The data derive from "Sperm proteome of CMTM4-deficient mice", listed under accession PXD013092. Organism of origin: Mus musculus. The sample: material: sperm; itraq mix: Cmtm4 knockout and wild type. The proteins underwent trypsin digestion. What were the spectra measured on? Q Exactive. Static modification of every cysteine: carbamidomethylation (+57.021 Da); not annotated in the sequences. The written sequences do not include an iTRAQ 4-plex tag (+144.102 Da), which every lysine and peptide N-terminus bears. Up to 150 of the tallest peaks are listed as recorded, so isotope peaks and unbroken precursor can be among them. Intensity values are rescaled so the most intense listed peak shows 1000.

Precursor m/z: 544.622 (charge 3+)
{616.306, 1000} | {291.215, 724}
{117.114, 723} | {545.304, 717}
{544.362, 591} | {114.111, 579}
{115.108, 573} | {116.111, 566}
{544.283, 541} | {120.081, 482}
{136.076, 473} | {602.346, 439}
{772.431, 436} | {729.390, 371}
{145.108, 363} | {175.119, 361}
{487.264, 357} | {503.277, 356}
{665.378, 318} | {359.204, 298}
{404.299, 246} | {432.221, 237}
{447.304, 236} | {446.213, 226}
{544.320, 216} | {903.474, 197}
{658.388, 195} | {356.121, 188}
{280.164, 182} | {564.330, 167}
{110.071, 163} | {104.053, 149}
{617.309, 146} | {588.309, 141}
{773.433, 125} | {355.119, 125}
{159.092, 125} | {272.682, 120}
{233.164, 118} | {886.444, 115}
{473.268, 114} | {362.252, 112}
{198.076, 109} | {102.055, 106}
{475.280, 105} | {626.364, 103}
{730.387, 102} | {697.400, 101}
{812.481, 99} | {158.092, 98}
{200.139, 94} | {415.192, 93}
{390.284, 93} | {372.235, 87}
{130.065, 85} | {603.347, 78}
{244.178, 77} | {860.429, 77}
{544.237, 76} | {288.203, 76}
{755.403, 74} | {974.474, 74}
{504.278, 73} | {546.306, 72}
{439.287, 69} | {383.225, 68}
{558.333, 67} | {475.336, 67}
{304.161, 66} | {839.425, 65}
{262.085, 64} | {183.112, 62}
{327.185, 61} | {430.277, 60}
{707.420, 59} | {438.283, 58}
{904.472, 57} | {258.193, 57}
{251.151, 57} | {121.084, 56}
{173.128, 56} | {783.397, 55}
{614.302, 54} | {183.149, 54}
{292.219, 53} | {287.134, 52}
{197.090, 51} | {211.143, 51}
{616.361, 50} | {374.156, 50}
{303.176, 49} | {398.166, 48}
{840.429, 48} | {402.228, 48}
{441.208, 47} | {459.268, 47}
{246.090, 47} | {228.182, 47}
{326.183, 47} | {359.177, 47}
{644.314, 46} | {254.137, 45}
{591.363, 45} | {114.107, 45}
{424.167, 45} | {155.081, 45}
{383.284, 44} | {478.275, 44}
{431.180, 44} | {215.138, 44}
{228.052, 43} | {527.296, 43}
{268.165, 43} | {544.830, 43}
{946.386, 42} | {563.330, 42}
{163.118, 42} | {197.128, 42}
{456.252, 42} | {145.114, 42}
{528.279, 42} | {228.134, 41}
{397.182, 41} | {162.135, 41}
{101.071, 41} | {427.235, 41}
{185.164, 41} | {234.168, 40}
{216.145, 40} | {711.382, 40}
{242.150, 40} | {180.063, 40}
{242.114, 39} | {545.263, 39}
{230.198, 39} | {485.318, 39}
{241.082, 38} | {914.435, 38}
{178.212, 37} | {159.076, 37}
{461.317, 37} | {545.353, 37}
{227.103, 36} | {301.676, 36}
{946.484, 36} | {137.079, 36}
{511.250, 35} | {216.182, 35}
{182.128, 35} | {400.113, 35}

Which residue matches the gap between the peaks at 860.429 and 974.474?
The step is 114.045; asparagine (N) has residue mass 114.043 and matches it.

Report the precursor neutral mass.
The calculation (m/z − 1.00728) × 3 returns 1630.844 Da.

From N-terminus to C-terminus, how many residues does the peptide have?
It contains 12 residues.

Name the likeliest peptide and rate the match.
VDQEIMNIIQER
Chance of being right: 99%

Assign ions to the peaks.
616.306 [b4]; 117.114 [reporter ion]; 114.111 [reporter ion]; 115.108 [reporter ion]; 116.111 [reporter ion]; 772.431 [y6]; 729.390 [b5]; 145.108 [tag ion]; 175.119 [y1]; 487.264 [b3]; 359.204 [b2]; 432.221 [y3]; 903.474 [y7]; 658.388 [y5]; 104.053 [imm(M)]; 617.309 [b4 isotope]; 588.309 [a4]; 773.433 [y6 isotope]; 886.444 [y7-NH3]; 102.055 [imm(E)]; 730.387 [b5 isotope]; 158.092 [y1-NH3]; 415.192 [y3-NH3]; 244.178 [b1]; 860.429 [b6]; 755.403 [y6-NH3]; 974.474 [b7]; 304.161 [y2]; 904.472 [y7 isotope]; 287.134 [y2-NH3]; 459.268 [a3]; 359.177 [int(IMN)]; 114.107 [reporter ion]; 527.296 [y4-H2O]; 528.279 [y4-NH3]; 101.071 [imm(Q)]; 711.382 [b5-H2O]; 946.484 [a7]; 216.182 [a1]

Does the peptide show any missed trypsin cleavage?
The peptide contains none.

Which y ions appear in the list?
y1, y2, y3, y5, y6 and y7.

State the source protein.
NADH dehydrogenase [ubiquinone] 1 beta subcomplex subunit 10 (Ndufb10, Q9DCS9), residues 98 to 109.